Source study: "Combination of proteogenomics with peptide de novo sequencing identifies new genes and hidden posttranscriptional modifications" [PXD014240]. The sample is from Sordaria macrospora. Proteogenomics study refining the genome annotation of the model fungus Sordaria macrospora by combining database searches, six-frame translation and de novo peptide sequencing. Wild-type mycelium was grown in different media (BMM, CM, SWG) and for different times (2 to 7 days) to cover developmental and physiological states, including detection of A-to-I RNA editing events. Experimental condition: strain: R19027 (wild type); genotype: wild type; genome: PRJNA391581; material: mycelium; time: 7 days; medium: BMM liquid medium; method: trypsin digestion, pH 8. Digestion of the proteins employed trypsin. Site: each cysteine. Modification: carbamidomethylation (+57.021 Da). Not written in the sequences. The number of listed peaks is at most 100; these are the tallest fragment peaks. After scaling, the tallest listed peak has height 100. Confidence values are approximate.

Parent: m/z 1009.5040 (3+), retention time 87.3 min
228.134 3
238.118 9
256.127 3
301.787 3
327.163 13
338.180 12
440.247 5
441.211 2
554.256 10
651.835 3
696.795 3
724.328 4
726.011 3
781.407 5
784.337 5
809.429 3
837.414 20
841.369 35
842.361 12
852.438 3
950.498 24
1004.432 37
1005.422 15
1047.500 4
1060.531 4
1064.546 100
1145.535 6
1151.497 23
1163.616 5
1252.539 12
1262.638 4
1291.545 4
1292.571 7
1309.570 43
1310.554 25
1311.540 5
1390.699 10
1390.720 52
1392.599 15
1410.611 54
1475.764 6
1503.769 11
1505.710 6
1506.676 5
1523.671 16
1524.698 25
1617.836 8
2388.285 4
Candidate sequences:
* RFGSEFILNPTGAIITGTFYGTESEYR, 99%
PTMs: none | Chemical formula: C138H204N34O43 | Monoisotopic mass: 3025.4822 Da | Matched intensity: 79% | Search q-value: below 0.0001 | Protein: FAD-binding PCMH-type domain-containing protein (SMACR_08015, A0A8S8ZRF8) | Residues: 193-219 | Protein's organism: Sordaria macrospora | Neutral mass: 3025.490 Da | Residues whose order the peaks leave open: R1-F6, P10-T11, G12-A13, T22-E23, S24-E25, Y26-R27
Peaks accounted for: {"338.180": "y2", "554.256": "y4", "784.337": "y6", "841.369": "y7", "1004.432": "y8", "1151.497": "y9", "1252.539": "y10", "1309.570": "y11", "1410.611": "y12", "1523.671": "y13", "724.328": "b6", "837.414": "b7", "950.498": "b8", "1064.546": "b9", "1262.638": "b11", "1390.720": "b13", "1503.769": "b14", "1291.545": "y11-18", "1392.599": "y12-18", "696.795": "y12-18^2", "1505.710": "y13-18", "1506.676": "y13-17", "1047.500": "b9-17", "651.835": "b12-17^2", "1163.616": "b22-18^2", "809.429": "a7", "228.134": "int. LN", "238.118": "int. PTG-18", "256.127": "int. PTG", "327.163": "int. PTGA", "440.247": "int. PTGAI"}